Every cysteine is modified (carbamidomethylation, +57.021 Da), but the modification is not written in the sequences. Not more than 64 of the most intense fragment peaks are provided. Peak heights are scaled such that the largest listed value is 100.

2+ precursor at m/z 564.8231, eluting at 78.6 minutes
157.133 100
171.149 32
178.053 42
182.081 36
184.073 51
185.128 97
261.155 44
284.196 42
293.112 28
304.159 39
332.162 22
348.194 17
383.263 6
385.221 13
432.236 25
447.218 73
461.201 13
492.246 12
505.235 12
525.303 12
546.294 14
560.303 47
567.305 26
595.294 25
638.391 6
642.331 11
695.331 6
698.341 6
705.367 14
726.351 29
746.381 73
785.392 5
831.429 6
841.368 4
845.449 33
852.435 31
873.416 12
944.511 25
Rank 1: AIVVWIGENK
Reliability: 0.99
PTMs: none
Calculated monoisotopic mass: 1127.6339 Da
Mass error: -2.0 ppm
Protein's organism: Salmo salar
Neutral mass: 1127.632 Da
Order not fixed by the main ion series: A1-I2, G7-E8, N9-K10
Interpreted peaks:
157.133: a2
185.128: b2
261.155: y2
284.196: b3
383.263: b4
385.221: int VVW
447.218: y4
560.303: y5
746.381: y6
845.449: y7
944.511: y8

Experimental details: The sample analysed here came from Salmo salar. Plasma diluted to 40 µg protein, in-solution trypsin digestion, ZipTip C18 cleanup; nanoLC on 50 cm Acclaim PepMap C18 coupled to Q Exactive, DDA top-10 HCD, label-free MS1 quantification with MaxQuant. Experimental condition: material: blood plasma. Proteins were subjected to digestion with trypsin. Mass spectrometer used: Q Exactive.